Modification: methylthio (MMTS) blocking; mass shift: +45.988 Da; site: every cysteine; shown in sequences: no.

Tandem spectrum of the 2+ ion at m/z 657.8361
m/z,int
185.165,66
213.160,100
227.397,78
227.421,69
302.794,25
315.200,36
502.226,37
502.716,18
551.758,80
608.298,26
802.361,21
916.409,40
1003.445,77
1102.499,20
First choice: VLVSGGSTHNSEK
Confidence: probable
Mods: none
Formula: C54H91N17O21
Intensity explained: 67%
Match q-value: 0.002
Protein match: Histone-lysine N-methyltransferase, H3 lysine-36 specific (NSD1, Q96L73)
Species: Homo sapiens
Residues whose order the peaks leave open: S7-K13
Annotated peaks:
ion	m/z
y7+	802.361
y9+	916.409
y10+	1003.445
y10++	502.226
y11+	1102.499
y11++	551.758
y12++	608.298
b2+	213.160
a2+	185.165

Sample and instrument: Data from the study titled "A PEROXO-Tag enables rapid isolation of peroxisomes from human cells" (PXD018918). The specimen is from Homo sapiens. Sample conditions: strain: HEK293T; material: whole-cell lysate; extract: none (whole-cell digest); pool: Control-PEROXO and HA-PEROXO cells combined, high pH fractionated. Digestion enzyme: trypsin. MS used: Q Exactive HF-X.